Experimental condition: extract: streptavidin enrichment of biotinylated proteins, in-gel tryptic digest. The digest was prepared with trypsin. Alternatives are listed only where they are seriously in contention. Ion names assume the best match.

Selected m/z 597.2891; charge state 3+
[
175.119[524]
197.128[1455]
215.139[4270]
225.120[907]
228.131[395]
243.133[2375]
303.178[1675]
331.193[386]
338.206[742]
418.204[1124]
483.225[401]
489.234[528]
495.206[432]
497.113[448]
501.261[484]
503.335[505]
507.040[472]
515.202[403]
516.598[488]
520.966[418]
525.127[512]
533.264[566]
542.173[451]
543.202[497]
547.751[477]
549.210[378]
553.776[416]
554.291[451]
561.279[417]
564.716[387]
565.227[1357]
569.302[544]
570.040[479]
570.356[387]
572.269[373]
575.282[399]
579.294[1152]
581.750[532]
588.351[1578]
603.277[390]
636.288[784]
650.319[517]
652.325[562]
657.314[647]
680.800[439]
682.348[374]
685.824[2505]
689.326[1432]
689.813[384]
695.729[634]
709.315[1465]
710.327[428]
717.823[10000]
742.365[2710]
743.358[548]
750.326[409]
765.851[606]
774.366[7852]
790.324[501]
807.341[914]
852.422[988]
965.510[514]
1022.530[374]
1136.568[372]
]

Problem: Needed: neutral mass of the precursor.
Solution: First m/z − 1.00728, then × 3: 1788.845 Da.

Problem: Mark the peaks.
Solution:
ion	m/z
y1 +R	175.119
y3 +GA	303.178
y4 +D	418.204
y7 +NAM(+15.99)	750.326
y8 +G	807.341
y14++	717.823
y15++ +L	774.366
b2 +EL	243.133
y13-NH3++	680.800
y14-CH4SO++	685.824
y14-NH3++	709.315
y15-CH4SO++	742.365
y15-NH3++	765.851
b2-H2O	225.120
b3-H2O	338.206
b8-H2O	852.422
b9-H2O	965.510
b10-H2O	1022.530
b11-H2O	1136.568
a2	215.139

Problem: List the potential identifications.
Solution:
* ELLGGDRELGNAM(+15.99)DGAR [near certain]

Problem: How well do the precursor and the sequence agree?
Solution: Using the theoretical m/z of 597.2881, one obtains an error of +1.7 ppm.

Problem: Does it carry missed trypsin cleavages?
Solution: Yes: after R7 (1 in all).